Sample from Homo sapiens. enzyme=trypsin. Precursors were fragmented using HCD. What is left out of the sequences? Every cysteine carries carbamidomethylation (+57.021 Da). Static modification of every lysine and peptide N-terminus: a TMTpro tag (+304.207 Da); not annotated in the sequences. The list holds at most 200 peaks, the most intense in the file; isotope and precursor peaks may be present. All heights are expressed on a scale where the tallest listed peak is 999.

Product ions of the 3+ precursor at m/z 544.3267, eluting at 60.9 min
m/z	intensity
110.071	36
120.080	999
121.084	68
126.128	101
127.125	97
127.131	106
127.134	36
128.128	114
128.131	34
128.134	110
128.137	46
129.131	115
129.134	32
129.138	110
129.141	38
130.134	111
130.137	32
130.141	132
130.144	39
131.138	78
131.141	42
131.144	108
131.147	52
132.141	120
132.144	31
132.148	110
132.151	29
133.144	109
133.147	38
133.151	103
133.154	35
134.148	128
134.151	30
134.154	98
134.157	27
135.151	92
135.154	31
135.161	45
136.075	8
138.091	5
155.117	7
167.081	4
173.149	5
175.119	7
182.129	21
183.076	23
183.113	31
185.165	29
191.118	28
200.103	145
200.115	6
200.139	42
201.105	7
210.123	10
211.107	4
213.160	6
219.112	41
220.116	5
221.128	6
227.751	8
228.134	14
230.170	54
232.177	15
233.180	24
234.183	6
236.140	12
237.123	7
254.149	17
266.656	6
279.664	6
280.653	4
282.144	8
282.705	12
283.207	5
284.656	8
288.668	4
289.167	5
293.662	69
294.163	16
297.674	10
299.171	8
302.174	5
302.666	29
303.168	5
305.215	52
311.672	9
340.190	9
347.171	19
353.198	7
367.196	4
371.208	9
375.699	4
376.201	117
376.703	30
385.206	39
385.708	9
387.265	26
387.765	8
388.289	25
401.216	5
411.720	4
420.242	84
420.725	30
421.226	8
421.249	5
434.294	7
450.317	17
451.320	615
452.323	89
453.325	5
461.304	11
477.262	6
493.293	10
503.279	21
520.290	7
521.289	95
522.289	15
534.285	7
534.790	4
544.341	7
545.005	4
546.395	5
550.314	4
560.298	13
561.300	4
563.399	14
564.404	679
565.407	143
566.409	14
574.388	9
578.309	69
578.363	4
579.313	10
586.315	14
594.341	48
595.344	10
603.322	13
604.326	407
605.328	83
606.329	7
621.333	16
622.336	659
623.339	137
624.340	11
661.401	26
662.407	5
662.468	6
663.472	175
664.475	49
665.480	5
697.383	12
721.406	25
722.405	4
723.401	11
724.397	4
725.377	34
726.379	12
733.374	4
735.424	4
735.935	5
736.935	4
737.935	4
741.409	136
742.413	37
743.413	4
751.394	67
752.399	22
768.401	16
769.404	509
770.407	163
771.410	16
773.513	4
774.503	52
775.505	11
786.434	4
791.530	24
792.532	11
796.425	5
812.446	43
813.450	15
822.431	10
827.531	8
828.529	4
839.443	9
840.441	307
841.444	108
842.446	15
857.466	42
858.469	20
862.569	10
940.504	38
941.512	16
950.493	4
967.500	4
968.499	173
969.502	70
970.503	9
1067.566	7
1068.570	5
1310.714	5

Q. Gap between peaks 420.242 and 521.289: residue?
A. The step is 101.047; threonine (T) has residue mass 101.048 and matches it.

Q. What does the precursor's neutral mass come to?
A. It is 1629.958 Da, since (m/z − 1.00728) × 3 gives that value.

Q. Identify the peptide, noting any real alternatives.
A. DTTFAQVLK (firm)

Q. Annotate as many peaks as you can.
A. 451.320 [y1] | 564.404 [y2] | 282.705 [y2^2+] | 663.472 [y3] | 791.530 [y4] | 862.569 [y5] | 420.242 [b1] | 521.289 [b2] | 622.336 [b3] | 769.404 [b4] | 840.441 [b5] | 968.499 [b6] | 1067.566 [b7] | 434.294 [y1-17] | 546.395 [y2-18] | 774.503 [y4-17] | 503.279 [b2-18] | 604.326 [b3-18] | 751.394 [b4-18] | 822.431 [b5-18] | 950.493 [b6-18] | 493.293 [a2] | 594.341 [a3] | 741.409 [a4] | 812.446 [a5] | 940.504 [a6] | 185.165 [VL-28 internal] | 191.118 [FA-28 internal] | 200.103 [AQ internal] | 200.139 [QV-28 internal] | 213.160 [VL internal] | 219.112 [FA internal] | 228.134 [QV internal] | 299.171 [AQV internal] | 347.171 [FAQ internal] | 120.080 [Imm-F] | 305.215 [whole tag] | 126.128 [tag reporter] | 127.125 [tag reporter] | 127.131 [tag reporter] | 127.134 [tag reporter] | 128.128 [tag reporter] | 128.131 [tag reporter] | 128.134 [tag reporter] | 128.137 [tag reporter] | 129.131 [tag reporter] | 129.134 [tag reporter] | 129.138 [tag reporter] | 129.141 [tag reporter] | 130.134 [tag reporter] | 130.137 [tag reporter] | 130.141 [tag reporter] | 130.144 [tag reporter] | 131.138 [tag reporter] | 131.141 [tag reporter] | 131.144 [tag reporter] | 131.147 [tag reporter] | 132.141 [tag reporter] | 132.144 [tag reporter] | 132.148 [tag reporter] | 132.151 [tag reporter] | 133.144 [tag reporter] | 133.147 [tag reporter] | 133.151 [tag reporter] | 133.154 [tag reporter] | 134.148 [tag reporter] | 134.151 [tag reporter] | 134.154 [tag reporter] | 134.157 [tag reporter] | 135.151 [tag reporter] | 135.154 [tag reporter] | 135.161 [tag reporter] | 121.084 [Imm-F iso1] | 201.105 [AQ internal iso1] | 220.116 [FA internal iso1] | 283.207 [y2^2+ iso1] | 421.249 [b1 iso1] | 452.323 [y1 iso1] | 453.325 [y1 iso2] | 522.289 [b2 iso1] | 565.407 [y2 iso1] | 566.409 [y2 iso2] | 595.344 [a3 iso1] | 605.328 [b3-18 iso1] | 606.329 [b3-18 iso2] | 623.339 [b3 iso1] | 624.340 [b3 iso2] | 664.475 [y3 iso1] | 665.480 [y3 iso2] | 742.413 [a4 iso1] | 743.413 [a4 iso2] | 752.399 [b4-18 iso1] | 770.407 [b4 iso1] | 771.410 [b4 iso2] | 775.505 [y4-17 iso1] | 792.532 [y4 iso1] | 813.450 [a5 iso1] | 841.444 [b5 iso1] | 842.446 [b5 iso2] | 941.512 [a6 iso1] | 969.502 [b6 iso1] | 970.503 [b6 iso2] | 1068.570 [b7 iso1]

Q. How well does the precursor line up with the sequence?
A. The error is -0.3 ppm, given a calculated m/z of 544.3268.